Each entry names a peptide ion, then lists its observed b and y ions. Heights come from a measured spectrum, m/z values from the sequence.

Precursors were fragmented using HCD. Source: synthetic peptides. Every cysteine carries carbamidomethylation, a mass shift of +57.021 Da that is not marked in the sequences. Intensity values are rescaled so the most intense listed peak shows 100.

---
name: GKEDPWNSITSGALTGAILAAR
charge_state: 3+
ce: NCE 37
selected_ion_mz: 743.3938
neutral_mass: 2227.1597
mass: [175.119,186.124,246.156,315.166,317.193,430.193,430.277,457.704,527.246,543.361,564.770,614.398,636.796,671.420,672.315,713.325,772.468,827.368,885.552,914.400,956.589,1013.610,1027.484,1100.642,1128.532,1201.690,1272.585,1343.623,1401.806,1456.707]
y: [23,11,6,5,16,16,27,3,2,24,2,20,3,96,2,6,100,7,30,9,7,13,6,14,3,16,3,7,2,2]
assignment: ["y1","b2","y2","b3","y3","b4","y4","b8^2+","b5","y5","b10^2+","y6","b12^2+","y7","b13^2+","b6","y8","b7","y9","b8","y10","y11","b9","y12","b10","y13","b12","b13","y15","b14"]

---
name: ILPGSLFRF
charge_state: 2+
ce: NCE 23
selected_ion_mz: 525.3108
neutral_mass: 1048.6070
mass: [227.175,412.227,468.769,726.393,823.446]
y: [11,100,2,2,28]
assignment: ["b2","y7^2+","y8^2+","y6","y7"]

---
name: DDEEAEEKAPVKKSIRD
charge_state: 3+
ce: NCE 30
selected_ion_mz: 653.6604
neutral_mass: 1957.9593
mass: [134.045,231.061,290.146,309.682,360.104,373.730,403.230,471.790,489.146,490.262,507.309,557.730,560.183,571.356,618.357,635.878,689.226,700.399,735.360,735.917,746.452,800.439,818.269,845.520,864.960,922.473,942.573,946.364,1013.610,1017.401,1213.522]
y: [3,47,2,7,38,12,3,22,18,21,20,2,8,12,27,33,4,47,4,100,15,60,3,3,26,1,21,2,6,9,4]
assignment: ["y1","b2","y2","y5^2+","b3","y6^2+","y3","y8^2+","b4","y4","y9^2+","b10^2+","b5","y10^2+","y5","y11^2+","b6","y12^2+","b13^2+","y13^2+","y6","y14^2+","b7","y7","y15^2+","y16^2+","y8","b8","y9","b9","b11"]

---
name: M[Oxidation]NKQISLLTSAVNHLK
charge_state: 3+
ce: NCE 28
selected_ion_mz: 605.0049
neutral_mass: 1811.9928
mass: [147.113,260.197,316.165,341.206,359.681,384.722,390.181,397.256,416.223,435.246,472.765,491.788,511.299,518.239,523.289,548.330,610.367,631.323,648.388,681.404,718.355,768.436,776.464,777.409,831.439,833.951,869.484,944.523,982.568,1095.652]
y: [20,11,2,7,16,16,2,11,22,29,20,18,18,7,18,2,33,13,2,33,29,73,4,7,60,7,100,20,22,7]
assignment: ["y1","y2","b5^2+","y6^2+","b6^2+","y7^2+","b3","y3","b7^2+","y8^2+","b8^2+","y9^2+","y4","b4","b9^2+","y10^2+","y5","b5","y12^2+","y6","b6","y7","y14^2+","b14^2+","b7","b15^2+","y8","b8","y9","y10"]

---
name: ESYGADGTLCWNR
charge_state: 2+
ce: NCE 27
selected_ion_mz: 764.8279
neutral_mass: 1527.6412
mass: [175.119,217.082,289.162,380.145,437.167,475.241,508.204,511.230,546.748,575.259,623.231,635.272,656.791,700.307,748.356,849.404,894.384,906.425,1021.452,1092.489,1149.511,1312.574,1399.606]
y: [11,11,16,3,4,25,4,2,1,3,4,53,27,1,39,20,1,77,100,35,78,15,1]
assignment: ["y1","b2","y2","b3","b4","y3","b5","y8^2+","y9^2+","y10^2+","b6","y4","y11^2+","y12^2+","y5","y6","b9","y7","y8","y9","y10","y11","y12"]

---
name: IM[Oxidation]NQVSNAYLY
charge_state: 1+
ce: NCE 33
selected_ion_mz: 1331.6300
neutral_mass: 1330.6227
mass: [261.127,295.165,375.170,503.228,602.297,689.329,730.341,803.372,874.409,1037.472]
y: [72,3,39,100,42,7,2,6,30,4]
assignment: ["b2","y2","b3","b4","b5","b6","y6","b7","b8","b9"]

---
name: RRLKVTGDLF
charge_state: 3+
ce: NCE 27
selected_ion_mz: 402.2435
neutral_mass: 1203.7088
mass: [166.086,279.170,406.267,463.780,520.322]
y: [24,1,1,100,37]
assignment: ["y1","y2","b7^2+","b8^2+","b9^2+"]

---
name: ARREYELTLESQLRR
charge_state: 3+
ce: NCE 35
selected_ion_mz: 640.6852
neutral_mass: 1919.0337
mass: [175.119,192.627,228.146,257.148,286.685,330.201,331.220,338.680,384.247,403.201,444.304,451.264,459.743,510.267,558.330,566.809,572.363,622.852,631.330,674.846,676.353,704.383,738.876,768.904,795.418,805.395,846.955,873.468,1261.654,1589.828]
y: [100,4,7,9,2,34,3,3,11,30,3,4,6,13,17,7,2,4,26,4,1,11,11,14,4,4,7,29,3,1]
assignment: ["y1","b3^2+","b2","b4^2+","y4^2+","y5^2+","y2","b5^2+","b3","b6^2+","y3","y7^2+","b7^2+","b8^2+","y9^2+","b9^2+","y4","y10^2+","b10^2+","b11^2+","b5","y11^2+","b12^2+","y12^2+","b13^2+","b6","y13^2+","b14^2+","b10","b13"]

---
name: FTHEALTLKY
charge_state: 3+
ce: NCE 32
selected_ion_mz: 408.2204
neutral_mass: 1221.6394
mass: [182.081,258.116,262.658,293.635,310.176,386.182,423.260,487.769,515.225,524.308,538.293,586.262,637.392,699.346,708.429,837.472]
y: [100,5,2,4,79,26,15,6,42,20,3,41,3,7,2,2]
assignment: ["y1","b4^2+","y4^2+","b5^2+","y2","b3","y3","y8^2+","b4","y4","y9^2+","b5","y5","b6","y6","y7"]

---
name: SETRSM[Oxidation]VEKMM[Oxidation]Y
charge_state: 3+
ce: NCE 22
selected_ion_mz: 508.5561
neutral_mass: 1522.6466
mass: [182.081,217.082,354.653,404.187,588.252,598.276,603.769,654.293,671.794,708.298,717.295,718.815,816.363]
y: [7,19,4,1,2,1,4,100,11,3,6,9,4]
assignment: ["y1","b2","b6^2+","b7^2+","y4","b10^2+","y9^2+","y10^2+","b11^2+","b6","y5","y11^2+","y6"]

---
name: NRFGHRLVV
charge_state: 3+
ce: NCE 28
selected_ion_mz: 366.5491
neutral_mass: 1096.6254
mass: [118.086,217.155,271.151,306.654,312.203,384.704,418.220,441.246,475.241,486.340,490.780,492.299,612.300,623.399,680.420]
y: [20,3,10,2,5,100,2,48,10,11,37,3,3,7,2]
assignment: ["y1","y2","b2","b5^2+","y5^2+","b6^2+","b3","b7^2+","b4","y4","b8^2+","y8^2+","b5","y5","y6"]

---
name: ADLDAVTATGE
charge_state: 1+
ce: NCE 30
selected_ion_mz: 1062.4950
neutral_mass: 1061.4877
mass: [187.071,205.082,300.155,306.130,415.182,478.214,486.219,577.283,585.288,686.336,757.373]
y: [27,14,52,42,68,17,100,13,49,31,26]
assignment: ["b2","y2","b3","y3","b4","y5","b5","y6","b6","b7","b8"]